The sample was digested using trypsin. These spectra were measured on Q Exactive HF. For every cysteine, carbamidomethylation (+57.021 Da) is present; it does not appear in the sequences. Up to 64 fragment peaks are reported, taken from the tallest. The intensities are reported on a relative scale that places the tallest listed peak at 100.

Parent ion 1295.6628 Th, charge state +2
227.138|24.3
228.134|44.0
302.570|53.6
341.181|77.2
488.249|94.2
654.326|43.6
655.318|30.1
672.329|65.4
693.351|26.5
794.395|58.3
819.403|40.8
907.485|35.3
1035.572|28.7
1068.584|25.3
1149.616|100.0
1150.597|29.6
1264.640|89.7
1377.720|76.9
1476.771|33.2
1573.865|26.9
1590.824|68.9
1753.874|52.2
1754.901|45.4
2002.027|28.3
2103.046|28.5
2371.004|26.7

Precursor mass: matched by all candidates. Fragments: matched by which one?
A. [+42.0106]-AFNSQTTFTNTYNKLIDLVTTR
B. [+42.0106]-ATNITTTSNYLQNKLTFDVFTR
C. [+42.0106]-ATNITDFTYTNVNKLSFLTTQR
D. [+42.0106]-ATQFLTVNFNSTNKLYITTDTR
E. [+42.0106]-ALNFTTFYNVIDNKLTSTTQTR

Option E: [+42.0106]-ALNFTTFYNVIDNKLTSTTQTR.

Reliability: confident
Ions assigned: {"b2": 227.138, "int(LN)": 228.134, "b3": 341.181, "b4": 488.249, "b6-H2O": 672.329, "y6": 693.351, "y7": 794.395, "b7-H2O": 819.403, "y8": 907.485, "y9": 1035.572, "y10": 1149.616, "y11": 1264.640, "y12": 1377.720, "y13": 1476.771, "y14": 1590.824, "y15": 1753.874, "y17": 2002.027, "y18": 2103.046}